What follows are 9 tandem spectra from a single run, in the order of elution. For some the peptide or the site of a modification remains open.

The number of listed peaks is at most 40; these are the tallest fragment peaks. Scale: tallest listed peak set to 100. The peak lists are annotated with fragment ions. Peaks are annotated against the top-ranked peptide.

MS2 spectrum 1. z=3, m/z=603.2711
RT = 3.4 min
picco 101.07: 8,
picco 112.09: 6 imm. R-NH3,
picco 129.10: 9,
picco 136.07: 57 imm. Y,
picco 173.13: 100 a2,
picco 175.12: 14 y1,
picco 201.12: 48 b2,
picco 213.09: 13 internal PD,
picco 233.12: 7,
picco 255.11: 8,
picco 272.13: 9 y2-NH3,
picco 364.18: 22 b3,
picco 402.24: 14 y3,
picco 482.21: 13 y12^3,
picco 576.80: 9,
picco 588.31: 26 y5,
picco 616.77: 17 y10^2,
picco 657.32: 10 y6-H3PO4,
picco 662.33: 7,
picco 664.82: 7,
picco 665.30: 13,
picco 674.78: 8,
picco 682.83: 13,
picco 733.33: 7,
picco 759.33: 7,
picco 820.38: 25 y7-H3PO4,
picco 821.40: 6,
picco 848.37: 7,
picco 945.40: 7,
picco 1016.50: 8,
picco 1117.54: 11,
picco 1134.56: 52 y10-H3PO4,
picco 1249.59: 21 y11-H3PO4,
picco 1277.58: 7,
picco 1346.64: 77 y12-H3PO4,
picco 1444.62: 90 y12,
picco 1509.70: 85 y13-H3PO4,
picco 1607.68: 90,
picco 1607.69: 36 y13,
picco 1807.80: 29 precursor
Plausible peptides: {"TVYPDTGRYS(+79.97)GELNR": "98%"}
Chemical formula: C74H115N22O29P

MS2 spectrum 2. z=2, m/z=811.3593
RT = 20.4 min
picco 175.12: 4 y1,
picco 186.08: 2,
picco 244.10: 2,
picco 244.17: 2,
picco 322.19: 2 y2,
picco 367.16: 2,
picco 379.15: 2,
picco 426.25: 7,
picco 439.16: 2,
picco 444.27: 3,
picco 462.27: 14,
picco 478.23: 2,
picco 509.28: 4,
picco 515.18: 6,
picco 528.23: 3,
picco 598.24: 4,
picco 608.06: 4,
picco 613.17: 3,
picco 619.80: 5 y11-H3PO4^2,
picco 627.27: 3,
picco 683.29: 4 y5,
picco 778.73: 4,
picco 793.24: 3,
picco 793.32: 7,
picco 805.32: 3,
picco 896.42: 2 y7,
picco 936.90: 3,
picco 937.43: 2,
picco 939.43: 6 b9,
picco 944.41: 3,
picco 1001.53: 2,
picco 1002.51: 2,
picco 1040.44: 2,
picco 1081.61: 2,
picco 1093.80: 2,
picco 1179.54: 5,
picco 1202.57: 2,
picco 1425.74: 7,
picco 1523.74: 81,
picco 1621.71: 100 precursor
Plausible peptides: {"VGEGYGYGRPPS(+79.97)FR": "90%"}
Chemical formula: C70H101N20O23P | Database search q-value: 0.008

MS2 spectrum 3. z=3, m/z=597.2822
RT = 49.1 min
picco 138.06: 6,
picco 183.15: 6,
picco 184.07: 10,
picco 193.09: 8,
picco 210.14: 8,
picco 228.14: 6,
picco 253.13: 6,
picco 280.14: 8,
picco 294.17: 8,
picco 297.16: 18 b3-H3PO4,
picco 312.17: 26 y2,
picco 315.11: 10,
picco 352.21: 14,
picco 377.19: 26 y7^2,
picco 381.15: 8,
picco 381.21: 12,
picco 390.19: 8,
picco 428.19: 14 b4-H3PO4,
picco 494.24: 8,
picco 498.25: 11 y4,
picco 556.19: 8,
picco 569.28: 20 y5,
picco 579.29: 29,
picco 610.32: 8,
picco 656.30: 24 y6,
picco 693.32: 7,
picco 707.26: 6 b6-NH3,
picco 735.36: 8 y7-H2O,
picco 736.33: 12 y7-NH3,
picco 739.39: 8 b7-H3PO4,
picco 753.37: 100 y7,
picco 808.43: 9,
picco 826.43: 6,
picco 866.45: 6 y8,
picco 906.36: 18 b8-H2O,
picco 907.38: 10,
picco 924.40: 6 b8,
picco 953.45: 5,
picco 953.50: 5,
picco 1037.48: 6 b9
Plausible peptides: {"LNS(+79.97)MPTLSIPSAGEHR": "90%", "LNSMPT(+79.97)LSIPSAGEHR": "10%"}
The peaks do not settle the modification site.
Chemical formula: C72H121N22O27PS | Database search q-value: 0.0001

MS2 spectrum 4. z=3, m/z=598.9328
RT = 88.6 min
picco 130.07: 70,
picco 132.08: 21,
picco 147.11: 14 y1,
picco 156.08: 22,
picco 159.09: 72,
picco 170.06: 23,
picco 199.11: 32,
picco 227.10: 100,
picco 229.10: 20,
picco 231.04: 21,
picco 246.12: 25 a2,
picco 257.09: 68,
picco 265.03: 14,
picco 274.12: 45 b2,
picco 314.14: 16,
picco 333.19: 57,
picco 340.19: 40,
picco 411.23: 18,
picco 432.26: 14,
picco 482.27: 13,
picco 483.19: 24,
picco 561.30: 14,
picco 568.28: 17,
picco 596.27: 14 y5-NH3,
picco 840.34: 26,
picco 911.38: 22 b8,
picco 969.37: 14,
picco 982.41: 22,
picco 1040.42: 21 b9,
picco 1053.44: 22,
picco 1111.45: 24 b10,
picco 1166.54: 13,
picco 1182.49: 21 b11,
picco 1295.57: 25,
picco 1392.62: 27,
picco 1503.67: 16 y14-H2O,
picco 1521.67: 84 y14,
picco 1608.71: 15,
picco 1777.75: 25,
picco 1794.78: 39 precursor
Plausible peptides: {"C(+57.02)ISS(+79.97)RAGVEAAQNSHK": "55%", "C(+57.02)IS(+79.97)SRAGVEAAQNSHK": "35%"}
The peaks do not settle the modification site.

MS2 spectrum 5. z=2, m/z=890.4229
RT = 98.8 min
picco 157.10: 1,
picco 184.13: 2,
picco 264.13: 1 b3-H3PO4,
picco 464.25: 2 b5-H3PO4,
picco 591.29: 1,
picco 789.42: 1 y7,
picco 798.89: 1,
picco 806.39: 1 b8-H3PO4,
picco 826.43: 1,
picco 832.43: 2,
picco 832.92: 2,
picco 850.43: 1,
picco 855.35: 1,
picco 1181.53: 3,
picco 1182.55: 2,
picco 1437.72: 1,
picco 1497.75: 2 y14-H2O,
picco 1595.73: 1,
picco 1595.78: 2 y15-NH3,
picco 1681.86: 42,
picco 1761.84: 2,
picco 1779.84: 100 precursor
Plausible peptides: {"S(+79.97)PPSIVNESSGQVSRR": "50%", "SPPS(+79.97)IVNESSGQVSRR": "15%", "SPPSIVNESSGQVS(+79.97)RR": "10%", "SPPSIVNESS(+79.97)GQVSRR": "5%", "another sequence or form": "20%"}
The peaks do not settle the modification site.

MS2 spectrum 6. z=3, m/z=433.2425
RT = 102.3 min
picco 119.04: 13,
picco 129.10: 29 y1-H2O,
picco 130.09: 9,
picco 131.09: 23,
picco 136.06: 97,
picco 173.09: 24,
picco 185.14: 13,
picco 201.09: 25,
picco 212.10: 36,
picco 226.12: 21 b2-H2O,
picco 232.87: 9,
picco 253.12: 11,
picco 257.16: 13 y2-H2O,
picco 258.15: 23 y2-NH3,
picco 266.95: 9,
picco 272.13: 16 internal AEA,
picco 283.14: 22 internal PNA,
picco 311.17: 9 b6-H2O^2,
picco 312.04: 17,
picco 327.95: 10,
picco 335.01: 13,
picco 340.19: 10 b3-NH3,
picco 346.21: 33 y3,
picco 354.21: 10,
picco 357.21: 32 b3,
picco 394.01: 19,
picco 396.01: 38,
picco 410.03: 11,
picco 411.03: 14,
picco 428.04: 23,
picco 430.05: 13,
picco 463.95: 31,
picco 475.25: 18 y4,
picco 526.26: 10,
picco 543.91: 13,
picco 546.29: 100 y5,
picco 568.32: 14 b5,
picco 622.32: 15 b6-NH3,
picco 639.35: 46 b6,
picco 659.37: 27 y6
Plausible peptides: {"DKIPNAIAEAQK": "99%"}
Chemical formula: C56H96N16O19 | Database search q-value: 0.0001

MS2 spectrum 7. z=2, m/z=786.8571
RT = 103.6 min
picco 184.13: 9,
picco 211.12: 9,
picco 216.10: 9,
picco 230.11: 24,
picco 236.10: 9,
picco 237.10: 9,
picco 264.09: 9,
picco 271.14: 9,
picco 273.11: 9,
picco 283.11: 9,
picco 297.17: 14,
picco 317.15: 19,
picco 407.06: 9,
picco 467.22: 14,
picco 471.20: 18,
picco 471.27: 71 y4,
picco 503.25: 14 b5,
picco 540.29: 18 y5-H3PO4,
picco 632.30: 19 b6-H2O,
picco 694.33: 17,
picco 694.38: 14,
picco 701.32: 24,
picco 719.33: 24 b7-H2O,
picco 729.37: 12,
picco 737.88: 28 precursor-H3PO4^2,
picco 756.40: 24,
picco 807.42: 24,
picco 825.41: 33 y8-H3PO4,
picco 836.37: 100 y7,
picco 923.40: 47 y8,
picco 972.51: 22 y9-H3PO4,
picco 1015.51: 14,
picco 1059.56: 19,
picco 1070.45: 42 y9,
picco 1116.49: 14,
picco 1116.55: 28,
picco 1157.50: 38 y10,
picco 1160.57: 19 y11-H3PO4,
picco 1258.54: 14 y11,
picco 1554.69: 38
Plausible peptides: {"VSQTSFSPTS(+79.97)PQAR": "95%"}
Chemical formula: C63H102N19O26P

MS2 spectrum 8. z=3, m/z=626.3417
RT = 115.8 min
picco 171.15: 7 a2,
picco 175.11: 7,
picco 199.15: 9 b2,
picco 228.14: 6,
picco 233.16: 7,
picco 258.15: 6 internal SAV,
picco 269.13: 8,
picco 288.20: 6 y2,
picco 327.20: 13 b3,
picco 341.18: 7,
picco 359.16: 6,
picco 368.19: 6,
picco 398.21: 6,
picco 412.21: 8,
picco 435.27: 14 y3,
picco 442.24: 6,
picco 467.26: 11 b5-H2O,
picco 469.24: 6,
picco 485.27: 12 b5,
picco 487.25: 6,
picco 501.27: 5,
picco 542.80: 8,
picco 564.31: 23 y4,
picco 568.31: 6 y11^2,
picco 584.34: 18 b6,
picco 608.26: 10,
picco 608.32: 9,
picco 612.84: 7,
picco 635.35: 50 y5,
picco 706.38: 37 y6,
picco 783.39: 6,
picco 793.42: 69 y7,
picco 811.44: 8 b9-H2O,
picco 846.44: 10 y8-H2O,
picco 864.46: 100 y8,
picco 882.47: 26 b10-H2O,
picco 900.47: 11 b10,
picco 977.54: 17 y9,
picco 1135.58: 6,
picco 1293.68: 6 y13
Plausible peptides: {"VVQSAVTGSAIASAAEFLR": "99%"}
Chemical formula: C82H137N23O27 | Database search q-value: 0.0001

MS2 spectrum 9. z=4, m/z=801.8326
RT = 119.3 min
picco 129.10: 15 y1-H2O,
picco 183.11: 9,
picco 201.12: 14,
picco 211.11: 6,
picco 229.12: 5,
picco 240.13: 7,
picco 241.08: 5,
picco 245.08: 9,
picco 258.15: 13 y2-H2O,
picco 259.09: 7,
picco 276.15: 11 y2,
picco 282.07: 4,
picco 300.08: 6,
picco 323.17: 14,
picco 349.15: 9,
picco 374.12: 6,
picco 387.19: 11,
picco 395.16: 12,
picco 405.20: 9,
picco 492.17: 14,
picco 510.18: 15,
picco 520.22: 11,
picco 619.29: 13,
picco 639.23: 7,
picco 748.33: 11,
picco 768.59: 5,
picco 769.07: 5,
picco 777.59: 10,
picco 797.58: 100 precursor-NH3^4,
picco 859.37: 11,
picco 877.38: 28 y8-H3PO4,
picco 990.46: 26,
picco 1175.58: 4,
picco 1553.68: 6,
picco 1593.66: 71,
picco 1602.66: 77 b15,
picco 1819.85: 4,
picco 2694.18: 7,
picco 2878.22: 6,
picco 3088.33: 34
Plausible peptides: {"ELDDLELSNGDGTNEIQEQEC(+57.02)S(+79.97)LGDSEK": "40%", "ELDDLELSNGDGTNEIQEQEC(+57.02)SLGDS(+79.97)EK": "20%", "another sequence or form": "40%"}
The peaks do not settle the modification site.

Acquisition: Enzyme used for proteolysis: trypsin. Spectra from TripleTOF 5600.